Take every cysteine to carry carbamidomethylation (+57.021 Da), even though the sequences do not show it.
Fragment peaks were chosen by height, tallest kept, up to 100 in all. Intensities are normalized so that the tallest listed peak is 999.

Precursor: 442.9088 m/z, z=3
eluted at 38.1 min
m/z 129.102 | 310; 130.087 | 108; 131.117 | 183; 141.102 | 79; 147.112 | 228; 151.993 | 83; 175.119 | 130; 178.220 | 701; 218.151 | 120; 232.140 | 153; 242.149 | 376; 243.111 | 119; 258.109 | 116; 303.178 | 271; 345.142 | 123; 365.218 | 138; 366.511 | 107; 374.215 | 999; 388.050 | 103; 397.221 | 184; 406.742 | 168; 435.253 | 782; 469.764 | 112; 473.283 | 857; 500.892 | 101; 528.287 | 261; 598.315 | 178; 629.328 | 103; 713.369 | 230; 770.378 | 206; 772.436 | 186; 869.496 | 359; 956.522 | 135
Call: IQESPGK(gg)VAAGR (very high)
Modifications: a diglycine remnant of ubiquitin on K7 | Calculated monoisotopic mass: 1325.7052 Da | Explained intensity: 60% | Bond coverage: 9 of 11 | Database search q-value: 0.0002 | From protein: DNA replication licensing factor MCM2 (MCM2, P49736)
Identified fragments:
175.119	y1+
232.140	y2+
242.149	b2+
258.109	QE internal
303.178	y3+
345.142	QES internal
374.215	y4+
397.221	PGK(gg) internal
435.253	y8++
469.764	y9-H2O++
473.283	y5+
598.315	y11-H2O++
772.436	y7+
869.496	y8+
956.522	y9+

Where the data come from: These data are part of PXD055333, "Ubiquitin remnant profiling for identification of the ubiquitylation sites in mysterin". organism=Homo sapiens. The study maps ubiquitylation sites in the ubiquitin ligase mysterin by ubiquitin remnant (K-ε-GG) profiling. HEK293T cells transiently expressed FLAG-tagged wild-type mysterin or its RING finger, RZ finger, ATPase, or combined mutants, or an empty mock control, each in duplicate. Protein cleavage by trypsin. MS instrument: Orbitrap Fusion Lumos | fragmentation: HCD.